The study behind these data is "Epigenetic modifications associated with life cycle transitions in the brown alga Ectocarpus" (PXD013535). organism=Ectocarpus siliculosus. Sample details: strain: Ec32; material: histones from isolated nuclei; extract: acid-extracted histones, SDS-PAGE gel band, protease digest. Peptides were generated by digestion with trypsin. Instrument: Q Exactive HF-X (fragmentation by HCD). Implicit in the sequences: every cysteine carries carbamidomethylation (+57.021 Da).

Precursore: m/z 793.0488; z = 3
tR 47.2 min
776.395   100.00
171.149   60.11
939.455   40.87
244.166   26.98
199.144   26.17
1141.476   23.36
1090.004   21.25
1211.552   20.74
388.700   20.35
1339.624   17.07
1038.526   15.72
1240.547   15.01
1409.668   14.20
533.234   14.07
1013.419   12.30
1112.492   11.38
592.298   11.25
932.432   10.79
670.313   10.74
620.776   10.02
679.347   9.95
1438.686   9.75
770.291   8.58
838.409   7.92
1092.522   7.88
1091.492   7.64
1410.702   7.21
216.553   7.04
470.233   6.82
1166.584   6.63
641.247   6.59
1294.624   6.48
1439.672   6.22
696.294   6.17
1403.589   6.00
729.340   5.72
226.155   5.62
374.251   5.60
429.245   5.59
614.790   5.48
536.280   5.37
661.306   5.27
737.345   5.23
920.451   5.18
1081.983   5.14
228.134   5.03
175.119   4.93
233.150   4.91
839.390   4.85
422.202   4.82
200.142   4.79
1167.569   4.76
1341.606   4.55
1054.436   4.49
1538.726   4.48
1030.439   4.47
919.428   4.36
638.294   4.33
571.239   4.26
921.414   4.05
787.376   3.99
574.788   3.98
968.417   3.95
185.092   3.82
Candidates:
- VVSDSDVHESGVQVYPSYGQPK	0.99
Modifications: none | Calculated mass: 2376.1234 Da | Mass error: +0.5 ppm | Explained intensity: 65% | Bond coverage: 12 of 21 | Species: Ectocarpus siliculosus | Neutral mass: 2376.125 Da | Order not fixed by the main ion series: S3-V7, S10-G11, S17-Y18, G19-Q20, P21-K22
Assignments: 171.149 = a2+; 185.092 = internal-PS; 199.144 = b2+; 226.155 = y2-H2O+; 228.134 = internal-VQ; 244.166 = y2+; 388.700 = y7++; 429.245 = y4+; 470.233 = y8++; 533.234 = internal-PSYGQ; 574.788 = y10-H2O++; 661.306 = b13-H2O++; 670.313 = b13++; 679.347 = y6+; 776.395 = y7+; 787.376 = p-NH3+++; 838.409 = y15++; 839.390 = b8+; 939.455 = y8+; 968.417 = b9+; 1038.526 = y9+; 1090.004 = y20++; 1112.492 = b11+; 1166.584 = y10+; 1211.552 = b12+; 1339.624 = b13+; 1438.686 = b14+; 1538.726 = y14+